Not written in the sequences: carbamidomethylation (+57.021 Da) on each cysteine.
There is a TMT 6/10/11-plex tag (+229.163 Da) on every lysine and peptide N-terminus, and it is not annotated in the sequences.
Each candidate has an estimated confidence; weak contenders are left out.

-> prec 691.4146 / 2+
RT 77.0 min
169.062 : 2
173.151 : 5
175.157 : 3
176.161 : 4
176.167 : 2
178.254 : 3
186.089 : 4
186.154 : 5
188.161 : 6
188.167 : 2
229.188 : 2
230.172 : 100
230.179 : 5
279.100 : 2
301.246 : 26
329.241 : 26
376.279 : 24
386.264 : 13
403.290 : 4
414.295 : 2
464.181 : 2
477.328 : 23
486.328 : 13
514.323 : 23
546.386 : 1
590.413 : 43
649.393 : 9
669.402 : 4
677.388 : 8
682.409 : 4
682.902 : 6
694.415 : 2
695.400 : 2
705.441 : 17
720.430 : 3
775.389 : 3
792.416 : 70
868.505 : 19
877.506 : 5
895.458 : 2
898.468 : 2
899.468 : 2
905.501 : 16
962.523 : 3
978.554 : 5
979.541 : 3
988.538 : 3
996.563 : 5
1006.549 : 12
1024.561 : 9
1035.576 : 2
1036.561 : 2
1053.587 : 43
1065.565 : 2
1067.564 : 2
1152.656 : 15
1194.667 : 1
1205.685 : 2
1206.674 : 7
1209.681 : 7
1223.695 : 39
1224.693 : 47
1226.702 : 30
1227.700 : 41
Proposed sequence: VGQYDLTK
Certainty: 0.99
Chemical formula: C57[13C]8H106N12[15N]2O18
Monoisotopic mass: 1380.8019 Da
Precursor error: +9.2 ppm
Intensity explained: 67%
Bond coverage: 7 of 7
Source protein: Pyruvate:ferredoxin oxidoreductase (Dhaf_0054, B8FY18)
Protein positions: 493-500
Protein's organism: Desulfitobacterium hafniense
Precursor neutral mass: 1380.815 Da
Termini: one end was not made by the enzyme
Order not fixed by the main ion series: none
Fragment annotation:
| m/z | ion |
|---|---|
| 230.172 | tag ion |
| 792.416 | b5 |
| 590.413 | y3 |
| 1053.587 | y7 |
| 301.246 | a1 |
| 329.241 | b1 |
| 376.279 | y1 |
| 514.323 | b3 |
| 477.328 | y2 |
| 868.505 | y5 |
| 705.441 | y4 |
| 905.501 | b6 |
| 386.264 | b2 |
| 486.328 | a3 |
| 1006.549 | b7 |
| 649.393 | a4 |
| 677.388 | b4 |
| 682.902 | p-NH3^2 |
| 877.506 | a6 |
| 978.554 | y6-H2O |
| 996.563 | y6 |
| 186.089 | internal GQ |
| 682.409 | p-H2O^2 |
| 979.541 | y6-NH3 |
| 775.389 | b5-NH3 |
| 988.538 | b7-H2O |
| 1036.561 | y7-NH3 |
| 1035.576 | y7-H2O |
| 464.181 | internal GQYD |
| 279.100 | internal YD |

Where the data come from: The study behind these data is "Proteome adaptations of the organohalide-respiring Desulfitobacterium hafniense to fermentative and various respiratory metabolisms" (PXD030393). The biological source of the sample is Desulfitobacterium hafniense DCB-2. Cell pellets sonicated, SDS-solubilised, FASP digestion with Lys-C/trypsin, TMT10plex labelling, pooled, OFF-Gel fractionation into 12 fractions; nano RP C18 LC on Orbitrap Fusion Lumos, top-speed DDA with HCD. The sample was digested using trypsin. MS2 spectra: HCD, acquired on Orbitrap Fusion Lumos.